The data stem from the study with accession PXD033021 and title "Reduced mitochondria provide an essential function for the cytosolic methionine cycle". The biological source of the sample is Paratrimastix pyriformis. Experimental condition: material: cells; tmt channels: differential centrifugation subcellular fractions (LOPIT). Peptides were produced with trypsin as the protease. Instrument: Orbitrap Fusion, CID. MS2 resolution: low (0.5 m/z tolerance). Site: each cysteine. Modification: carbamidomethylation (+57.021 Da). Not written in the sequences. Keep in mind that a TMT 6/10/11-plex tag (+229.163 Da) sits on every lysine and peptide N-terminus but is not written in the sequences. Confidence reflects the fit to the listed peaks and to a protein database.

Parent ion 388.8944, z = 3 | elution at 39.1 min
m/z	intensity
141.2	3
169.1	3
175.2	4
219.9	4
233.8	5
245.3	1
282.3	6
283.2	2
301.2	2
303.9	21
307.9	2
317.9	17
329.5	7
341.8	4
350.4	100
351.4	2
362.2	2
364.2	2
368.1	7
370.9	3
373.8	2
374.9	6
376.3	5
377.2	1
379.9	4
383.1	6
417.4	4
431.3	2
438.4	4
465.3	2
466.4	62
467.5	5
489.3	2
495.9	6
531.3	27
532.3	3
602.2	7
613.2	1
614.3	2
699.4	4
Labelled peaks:
175.2  y1+
301.2  a1+
303.9  y2+
317.9  b4++
329.5  b1+
350.4  y6++
374.9  b5++
417.4  y3+
431.3  b6++
438.4  a2+
466.4  b2+
467.5  b2+ 13C
495.9  b7++
531.3  y4+
532.3  y4+ 13C
602.2  y5+
699.4  y6+
Proposed peptide: VHPANIER, high
PTMs: only the fixed ones; Elemental formula: C48[13C]4H86N15[15N]O14; Calculated mass: 1163.6614 Da; Share of listed intensity explained: 80%; Bond coverage: 7 of 7; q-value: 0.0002; From protein: DNA-directed RNA polymerase subunit (PAPYR_1199, A0ABQ8UWU1)